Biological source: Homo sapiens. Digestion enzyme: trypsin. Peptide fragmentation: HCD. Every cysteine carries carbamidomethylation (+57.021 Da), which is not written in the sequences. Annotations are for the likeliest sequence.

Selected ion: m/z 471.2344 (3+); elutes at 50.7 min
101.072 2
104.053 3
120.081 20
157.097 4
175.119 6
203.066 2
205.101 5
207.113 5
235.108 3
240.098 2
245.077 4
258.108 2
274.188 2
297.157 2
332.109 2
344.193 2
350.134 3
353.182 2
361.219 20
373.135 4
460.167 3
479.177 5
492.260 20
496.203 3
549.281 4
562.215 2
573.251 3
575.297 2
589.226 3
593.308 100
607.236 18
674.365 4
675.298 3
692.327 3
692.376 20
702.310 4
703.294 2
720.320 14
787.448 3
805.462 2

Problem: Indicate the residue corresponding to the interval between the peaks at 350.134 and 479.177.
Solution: For a gap of 129.043, the match is glutamate (E), with residue mass 129.043.

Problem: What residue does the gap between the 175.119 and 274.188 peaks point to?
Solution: gap=99.069; residue=valine (V); residue mass=99.068

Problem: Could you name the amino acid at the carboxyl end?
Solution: The residue is arginine (R).

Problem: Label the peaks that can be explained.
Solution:
y1 175.119
y2 274.188
y3 361.219
y4 492.260
y5 593.308
y5 2+ 297.157
y6 692.376
y7 805.462
b2 235.108
b3 350.134
b4 479.177
b5 607.236
b6 720.320
y3-NH3 344.193
y5-H2O 575.297
y6-H2O 674.365
y7-H2O 787.448
b5-H2O 589.226
b6-H2O 702.310
b6-NH3 703.294
a2 207.113
a6 692.327
SD internal 203.066
EQ-H2O internal 240.098
DE internal 245.077
EQ internal 258.108
SDE internal 332.109
DEQ internal 373.135
SDEQ internal 460.167
immonium Q 101.072
immonium M 104.053
immonium F 120.081

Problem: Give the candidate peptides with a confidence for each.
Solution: FSDEQLVTMSVR
Posterior probability: 99%

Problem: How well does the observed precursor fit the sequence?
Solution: That is an error of 0.0 ppm, since the calculated m/z is 471.2344.

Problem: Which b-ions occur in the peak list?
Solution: b2, b3, b4, b5 and b6.

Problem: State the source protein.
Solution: Transcription factor Maf (MAF, O75444), residues 261 to 272.